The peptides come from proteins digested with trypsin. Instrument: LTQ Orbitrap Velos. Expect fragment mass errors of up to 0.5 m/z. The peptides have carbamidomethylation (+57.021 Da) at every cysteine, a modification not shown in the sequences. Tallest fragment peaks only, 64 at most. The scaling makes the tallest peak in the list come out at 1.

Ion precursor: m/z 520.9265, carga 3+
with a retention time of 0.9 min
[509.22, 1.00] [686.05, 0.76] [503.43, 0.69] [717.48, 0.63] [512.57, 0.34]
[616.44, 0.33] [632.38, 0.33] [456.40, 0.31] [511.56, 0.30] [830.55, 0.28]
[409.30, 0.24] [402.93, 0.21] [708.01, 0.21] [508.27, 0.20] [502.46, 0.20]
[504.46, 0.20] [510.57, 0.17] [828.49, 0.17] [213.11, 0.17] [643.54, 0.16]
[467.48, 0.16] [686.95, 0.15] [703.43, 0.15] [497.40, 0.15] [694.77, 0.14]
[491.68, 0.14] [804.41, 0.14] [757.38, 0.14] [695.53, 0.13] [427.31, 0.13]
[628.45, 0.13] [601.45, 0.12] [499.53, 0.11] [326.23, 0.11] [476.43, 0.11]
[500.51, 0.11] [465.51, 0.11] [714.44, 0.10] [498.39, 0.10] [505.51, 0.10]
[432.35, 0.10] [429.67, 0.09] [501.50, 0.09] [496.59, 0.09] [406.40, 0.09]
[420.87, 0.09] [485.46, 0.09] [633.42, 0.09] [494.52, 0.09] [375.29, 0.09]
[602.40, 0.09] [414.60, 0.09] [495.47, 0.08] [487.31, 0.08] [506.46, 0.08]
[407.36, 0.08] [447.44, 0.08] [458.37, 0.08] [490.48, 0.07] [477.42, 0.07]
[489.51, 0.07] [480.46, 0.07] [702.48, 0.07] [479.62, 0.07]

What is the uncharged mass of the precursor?
M = (m/z − 1.00728) × 3 = 1559.758 Da.

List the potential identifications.
ATGGEVLETAEQVEK (99%)

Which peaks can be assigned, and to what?
375.29 y3
503.43 y4
632.38 y5
703.43 y6
804.41 y7
402.93 y7++
467.48 y8++
628.45 b7
757.38 b8
429.67 b9++
465.51 b10++
643.54 b13++
708.01 b14++
458.37 y8-H2O++
456.40 b10-H2O++
487.31 a6
504.46 y4 13C
633.42 y5 13C

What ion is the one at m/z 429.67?
The ion b9++ gives the peak at m/z 429.67; it corresponds to the first 9 residues (ATGGEVLET), charge 2+.